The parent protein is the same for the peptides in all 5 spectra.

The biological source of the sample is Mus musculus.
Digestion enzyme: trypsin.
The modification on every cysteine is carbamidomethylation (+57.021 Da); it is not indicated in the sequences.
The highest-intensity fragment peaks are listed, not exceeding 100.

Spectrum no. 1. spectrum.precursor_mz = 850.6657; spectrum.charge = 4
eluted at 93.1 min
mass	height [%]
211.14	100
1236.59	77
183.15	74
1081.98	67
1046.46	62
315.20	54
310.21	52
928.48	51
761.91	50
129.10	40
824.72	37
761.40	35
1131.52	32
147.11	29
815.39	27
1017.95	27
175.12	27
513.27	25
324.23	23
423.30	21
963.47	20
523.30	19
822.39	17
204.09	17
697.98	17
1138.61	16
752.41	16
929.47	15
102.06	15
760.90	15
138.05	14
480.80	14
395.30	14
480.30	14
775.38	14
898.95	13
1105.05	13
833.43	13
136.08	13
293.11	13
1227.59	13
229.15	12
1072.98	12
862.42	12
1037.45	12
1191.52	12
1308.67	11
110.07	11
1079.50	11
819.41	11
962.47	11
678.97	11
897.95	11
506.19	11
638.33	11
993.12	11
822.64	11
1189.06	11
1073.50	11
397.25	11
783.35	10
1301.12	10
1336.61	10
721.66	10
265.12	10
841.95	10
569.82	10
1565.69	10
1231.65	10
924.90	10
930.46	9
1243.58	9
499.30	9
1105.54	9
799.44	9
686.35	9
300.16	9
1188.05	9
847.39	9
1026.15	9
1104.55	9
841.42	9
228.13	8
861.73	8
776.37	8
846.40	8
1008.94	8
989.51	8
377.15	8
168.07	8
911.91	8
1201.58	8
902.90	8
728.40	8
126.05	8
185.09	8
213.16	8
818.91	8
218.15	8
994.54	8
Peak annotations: [(147.11, "y1 +K"), (218.15, "y2 +A"), (315.20, "y3 +P"), (523.30, "y5 +AH"), (638.33, "y6 +D"), (775.38, "y7 +H"), (1191.52, "y11"), (1565.69, "y15"), (783.35, "y15^2+"), (847.39, "y16^2+ +K"), (911.91, "y17^2+ +E"), (1017.95, "y19^2+ +PD"), (678.97, "y19^3+"), (1046.46, "y20^2+ +G"), (697.98, "y20^3+"), (1081.98, "y21^2+ +A"), (721.66, "y21^3+"), (1131.52, "y22^2+ +V"), (1188.05, "y23^2+ +L"), (1236.59, "y24^2+ +P"), (824.72, "y24^3+"), (1301.12, "y25^2+ +E"), (1336.61, "y26^2+ +A"), (993.12, "y29^3+ +SSM"), (1026.15, "y30^3+ +V"), (822.39, "y32^4+ +PI"), (211.14, "b2 +IP"), (324.23, "b3 +I"), (423.30, "b4 +V"), (728.40, "b7 +SSM"), (799.44, "b8 +A"), (928.48, "b9 +E"), (1138.61, "b11 +PL"), (1105.05, "b22^2+"), (129.10, "y1-H2O"), (902.90, "y17-H2O^2+"), (1008.94, "y19-H2O^2+"), (1037.45, "y20-H2O^2+"), (1072.98, "y21-H2O^2+"), (1227.59, "y24-H2O^2+"), (183.15, "a2"), (395.30, "a4"), (846.40, "p-NH3^4+"), (213.16, "internal IV"), (228.13, "internal VAG"), (310.21, "internal PIV"), (377.15, "internal SSMA"), (397.25, "internal PIVS"), (102.06, "imm. E"), (110.07, "imm. H"), (822.64, "y32^4+ iso1")]
Best candidate: IPIVSSMAEPLVAGPDEKGETSAESEHDAHPAK, probability 0.99

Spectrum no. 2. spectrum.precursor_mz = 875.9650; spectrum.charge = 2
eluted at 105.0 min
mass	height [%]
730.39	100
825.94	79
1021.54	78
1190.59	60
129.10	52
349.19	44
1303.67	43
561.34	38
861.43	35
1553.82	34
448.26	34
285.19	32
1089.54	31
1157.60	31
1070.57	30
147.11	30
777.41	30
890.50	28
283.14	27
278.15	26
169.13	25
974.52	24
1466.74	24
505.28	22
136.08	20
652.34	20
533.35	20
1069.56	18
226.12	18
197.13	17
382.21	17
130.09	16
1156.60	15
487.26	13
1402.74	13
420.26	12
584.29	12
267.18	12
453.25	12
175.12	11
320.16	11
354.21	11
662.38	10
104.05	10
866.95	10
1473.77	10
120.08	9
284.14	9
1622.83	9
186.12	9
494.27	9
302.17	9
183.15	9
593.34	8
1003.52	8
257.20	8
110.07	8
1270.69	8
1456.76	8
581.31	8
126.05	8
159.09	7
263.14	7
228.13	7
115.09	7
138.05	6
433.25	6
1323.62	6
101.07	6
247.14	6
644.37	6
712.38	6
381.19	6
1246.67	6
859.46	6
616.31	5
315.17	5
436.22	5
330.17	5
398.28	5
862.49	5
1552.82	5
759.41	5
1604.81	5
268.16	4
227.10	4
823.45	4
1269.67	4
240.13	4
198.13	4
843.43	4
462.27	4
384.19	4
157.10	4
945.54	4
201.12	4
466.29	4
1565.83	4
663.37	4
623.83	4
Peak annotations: [(147.11, "y1 +K"), (278.15, "y2 +M"), (349.19, "y3 +A"), (505.28, "y5 +GV"), (730.39, "y7 +PQ"), (861.43, "y8 +M"), (974.52, "y9 +I"), (1089.54, "y10 +D"), (1190.59, "y11 +T"), (1466.74, "y13 +YL"), (1622.83, "y15 +GV"), (186.12, "b2 +KG"), (285.19, "b3 +V"), (448.26, "b4 +Y"), (561.34, "b5 +L"), (662.38, "b6 +T"), (777.41, "b7 +D"), (890.50, "b8 +I"), (1021.54, "b9 +M"), (623.83, "b11^2+ +PQ"), (1303.67, "b12 +G"), (652.34, "b12^2+"), (1402.74, "b13 +V"), (1473.77, "b14 +A"), (1604.81, "b15 +M"), (129.10, "y1-H2O"), (130.09, "y1-NH3"), (616.31, "y6-NH3"), (267.18, "b3-H2O"), (268.16, "b3-NH3"), (644.37, "b6-H2O"), (759.41, "b7-H2O"), (1456.76, "b14-NH3"), (257.20, "a3"), (420.26, "a4"), (533.35, "a5"), (866.95, "p-H2O^2+"), (157.10, "internal GV"), (198.13, "internal PQ-CO"), (226.12, "internal PQ"), (228.13, "internal GVA"), (263.14, "internal VY"), (283.14, "internal PQG"), (320.16, "internal GVY"), (330.17, "internal LTD"), (382.21, "internal PQGV"), (433.25, "internal GVYL"), (453.25, "internal PQGVA"), (584.29, "internal PQGVAM"), (101.07, "imm. Q"), (104.05, "imm. M"), (136.08, "imm. Y")]
Best candidate: KGVYLTDIMPQGVAMK, probability 0.99

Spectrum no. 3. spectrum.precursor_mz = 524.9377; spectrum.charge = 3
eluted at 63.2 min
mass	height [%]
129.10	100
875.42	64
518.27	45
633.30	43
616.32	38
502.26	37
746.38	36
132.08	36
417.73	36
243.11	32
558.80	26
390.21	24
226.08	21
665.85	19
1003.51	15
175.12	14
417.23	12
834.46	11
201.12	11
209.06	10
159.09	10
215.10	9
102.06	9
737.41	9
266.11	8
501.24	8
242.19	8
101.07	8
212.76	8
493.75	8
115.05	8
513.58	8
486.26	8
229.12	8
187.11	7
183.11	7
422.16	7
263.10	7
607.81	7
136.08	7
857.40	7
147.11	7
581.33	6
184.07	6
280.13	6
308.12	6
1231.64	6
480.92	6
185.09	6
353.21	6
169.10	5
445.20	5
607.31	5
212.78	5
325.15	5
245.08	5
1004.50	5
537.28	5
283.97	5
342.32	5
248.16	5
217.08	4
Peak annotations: [(175.12, "y1 +R"), (390.21, "y3 +SQ"), (518.27, "y4 +Q"), (633.30, "y5 +D"), (746.38, "y6 +L"), (875.42, "y7 +E"), (1003.51, "y8 +K"), (502.26, "y8^2+"), (558.80, "y9^2+ +L"), (616.32, "y10^2+ +D"), (665.85, "y11^2+ +V"), (243.11, "b2 +NQ"), (501.24, "y4-NH3"), (857.40, "y7-H2O"), (493.75, "y8-NH3^2+"), (607.31, "y10-H2O^2+"), (607.81, "y10-NH3^2+"), (226.08, "b2-NH3"), (325.15, "b3-NH3"), (187.11, "internal VD-CO"), (201.12, "internal DL-CO"), (215.10, "internal VD"), (229.12, "internal DL"), (242.19, "internal LK"), (486.26, "internal DLKE"), (101.07, "imm. Q"), (102.06, "imm. E")]
Best candidate: NQVDLKELDQSQR, probability 0.99

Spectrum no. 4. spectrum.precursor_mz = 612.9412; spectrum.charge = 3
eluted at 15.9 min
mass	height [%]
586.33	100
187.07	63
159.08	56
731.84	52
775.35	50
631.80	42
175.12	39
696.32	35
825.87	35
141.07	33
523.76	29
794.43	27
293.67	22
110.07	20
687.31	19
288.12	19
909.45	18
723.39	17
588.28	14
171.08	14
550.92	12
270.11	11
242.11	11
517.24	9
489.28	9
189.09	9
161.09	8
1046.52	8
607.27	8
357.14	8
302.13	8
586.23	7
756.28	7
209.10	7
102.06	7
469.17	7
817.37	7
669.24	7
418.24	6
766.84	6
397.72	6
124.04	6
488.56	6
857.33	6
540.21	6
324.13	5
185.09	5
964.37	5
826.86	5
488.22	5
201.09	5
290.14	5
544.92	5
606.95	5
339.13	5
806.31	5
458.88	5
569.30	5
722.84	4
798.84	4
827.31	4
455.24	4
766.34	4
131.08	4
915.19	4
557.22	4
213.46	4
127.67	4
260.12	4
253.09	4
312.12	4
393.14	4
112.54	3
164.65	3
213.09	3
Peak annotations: [(175.12, "y1 +R"), (290.14, "y2 +D"), (418.24, "y3 +K"), (489.28, "y4 +A"), (586.33, "y5 +P"), (293.67, "y5^2+"), (723.39, "y6 +H"), (794.43, "y7 +A"), (397.72, "y7^2+"), (909.45, "y8 +D"), (455.24, "y8^2+"), (1046.52, "y9 +H"), (523.76, "y9^2+"), (588.28, "y10^2+ +E"), (631.80, "y11^2+ +S"), (696.32, "y12^2+ +E"), (731.84, "y13^2+ +A"), (775.35, "y14^2+ +S"), (517.24, "y14^3+"), (825.87, "y15^2+ +T"), (187.07, "b2 +GE"), (288.12, "b3 +T"), (569.30, "y5-NH3"), (687.31, "y12-H2O^2+"), (722.84, "y13-H2O^2+"), (766.34, "y14-H2O^2+"), (766.84, "y14-NH3^2+"), (817.37, "y15-NH3^2+"), (270.11, "b3-H2O"), (357.14, "b4-H2O"), (557.22, "b6-H2O"), (159.08, "a2"), (260.12, "a3"), (606.95, "p-H2O^3+"), (607.27, "p-NH3^3+"), (161.09, "internal TS-CO"), (171.08, "internal TS-H2O"), (189.09, "internal TS"), (201.09, "internal AE"), (209.10, "internal AH"), (253.09, "internal HD"), (324.13, "internal HDA"), (469.17, "internal SEHD"), (102.06, "imm. E"), (110.07, "imm. H")]
Best candidate: GETSAESEHDAHPAKDR, probability 0.99

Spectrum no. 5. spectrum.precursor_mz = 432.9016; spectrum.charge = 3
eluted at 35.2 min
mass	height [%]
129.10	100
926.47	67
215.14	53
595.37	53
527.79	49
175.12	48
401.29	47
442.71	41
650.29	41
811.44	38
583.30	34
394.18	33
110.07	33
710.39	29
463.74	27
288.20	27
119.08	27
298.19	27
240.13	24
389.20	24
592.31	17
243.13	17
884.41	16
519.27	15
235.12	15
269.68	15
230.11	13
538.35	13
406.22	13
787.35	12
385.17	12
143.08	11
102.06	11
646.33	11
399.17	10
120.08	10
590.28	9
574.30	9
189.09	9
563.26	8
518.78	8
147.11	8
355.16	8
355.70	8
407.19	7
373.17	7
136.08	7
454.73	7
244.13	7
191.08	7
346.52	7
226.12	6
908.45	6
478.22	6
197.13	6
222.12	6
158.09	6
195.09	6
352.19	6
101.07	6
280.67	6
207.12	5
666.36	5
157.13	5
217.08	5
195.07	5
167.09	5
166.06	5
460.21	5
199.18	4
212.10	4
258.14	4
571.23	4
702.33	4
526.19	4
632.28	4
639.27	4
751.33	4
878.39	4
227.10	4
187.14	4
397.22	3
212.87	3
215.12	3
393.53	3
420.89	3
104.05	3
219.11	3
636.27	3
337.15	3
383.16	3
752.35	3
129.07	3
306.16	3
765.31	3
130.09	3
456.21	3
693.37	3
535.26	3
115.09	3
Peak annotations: [(175.12, "y1 +R"), (288.20, "y2 +I"), (401.29, "y3 +L"), (538.35, "y4 +H"), (269.68, "y4^2+"), (595.37, "y5 +G"), (298.19, "y5^2+"), (710.39, "y6 +D"), (355.70, "y6^2+"), (811.44, "y7 +T"), (406.22, "y7^2+"), (926.47, "y8 +D"), (463.74, "y8^2+"), (527.79, "y9^2+ +K"), (352.19, "y9^3+"), (592.31, "y10^2+ +E"), (243.13, "b2 +IE"), (702.33, "b6"), (158.09, "y1-NH3"), (693.37, "y6-NH3"), (397.22, "y7-H2O^2+"), (908.45, "y8-H2O"), (454.73, "y8-H2O^2+"), (518.78, "y9-H2O^2+"), (519.27, "y9-NH3^2+"), (583.30, "y10-H2O^2+"), (235.12, "b4-NH3^2+"), (878.39, "b8-H2O"), (215.14, "a2"), (167.09, "internal GH-CO"), (189.09, "internal DT-CO"), (195.09, "internal GH"), (217.08, "internal DT"), (240.13, "internal EK-H2O"), (244.13, "internal KD"), (258.14, "internal EK"), (355.16, "internal EKD-H2O"), (373.17, "internal EKD"), (460.21, "internal KDTD"), (102.06, "imm. E"), (110.07, "imm. H")]
Best candidate: IEKDTDGHLIR, probability 0.99

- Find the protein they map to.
  Na(+)/H(+) exchange regulatory cofactor NHE-RF3 (Pdzk1, Q9JIL4).

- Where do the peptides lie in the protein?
  IEKDTDGHLIR (26-36), NQVDLKELDQSQR (98-110), KGVYLTDIMPQGVAMK (156-171), IPIVSSMAEPLVAGPDEKGETSAESEHDAHPAK (468-500), GETSAESEHDAHPAKDR (486-502).

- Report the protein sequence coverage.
  75 of the 519 residues, or 14%.